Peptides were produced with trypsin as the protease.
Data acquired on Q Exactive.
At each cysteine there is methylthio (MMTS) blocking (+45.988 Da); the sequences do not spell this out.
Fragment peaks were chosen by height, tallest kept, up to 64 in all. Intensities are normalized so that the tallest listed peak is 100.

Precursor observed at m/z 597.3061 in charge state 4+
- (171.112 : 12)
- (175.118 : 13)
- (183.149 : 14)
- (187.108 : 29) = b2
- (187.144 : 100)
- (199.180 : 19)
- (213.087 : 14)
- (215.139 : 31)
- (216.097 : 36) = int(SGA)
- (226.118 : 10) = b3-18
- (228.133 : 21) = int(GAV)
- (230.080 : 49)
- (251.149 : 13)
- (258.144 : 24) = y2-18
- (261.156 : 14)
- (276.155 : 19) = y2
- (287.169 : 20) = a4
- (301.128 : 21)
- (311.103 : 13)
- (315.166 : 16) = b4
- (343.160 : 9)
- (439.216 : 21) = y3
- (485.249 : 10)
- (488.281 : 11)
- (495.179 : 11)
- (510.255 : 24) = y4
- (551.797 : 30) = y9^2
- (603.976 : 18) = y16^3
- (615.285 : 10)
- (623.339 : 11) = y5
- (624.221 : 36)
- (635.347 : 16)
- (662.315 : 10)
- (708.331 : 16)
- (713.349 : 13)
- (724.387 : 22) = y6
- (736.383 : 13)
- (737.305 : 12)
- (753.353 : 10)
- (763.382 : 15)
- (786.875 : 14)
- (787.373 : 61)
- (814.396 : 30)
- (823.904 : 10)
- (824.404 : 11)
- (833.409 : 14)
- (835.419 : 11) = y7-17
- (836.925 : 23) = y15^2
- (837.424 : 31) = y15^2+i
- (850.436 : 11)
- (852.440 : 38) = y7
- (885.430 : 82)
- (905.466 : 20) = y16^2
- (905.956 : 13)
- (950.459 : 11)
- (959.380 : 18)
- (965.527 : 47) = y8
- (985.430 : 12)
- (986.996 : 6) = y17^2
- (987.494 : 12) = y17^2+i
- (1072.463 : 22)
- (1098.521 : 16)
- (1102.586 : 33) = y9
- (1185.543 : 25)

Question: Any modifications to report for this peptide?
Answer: No, nothing to report.

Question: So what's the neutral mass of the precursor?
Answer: 2385.195 Da, i.e. (m/z − 1.00728) × 4.

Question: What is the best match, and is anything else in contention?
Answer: VSGAVYHGGDDLIHLQTIAYEK
Confidence: high, 99%

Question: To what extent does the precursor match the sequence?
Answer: Using the theoretical m/z of 597.3064, one obtains an error of -0.5 ppm.

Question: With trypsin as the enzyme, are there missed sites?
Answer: None.

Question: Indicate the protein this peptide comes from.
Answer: Sphingosine-1-phosphate lyase (DPL1, Q05567), residues 169 to 190.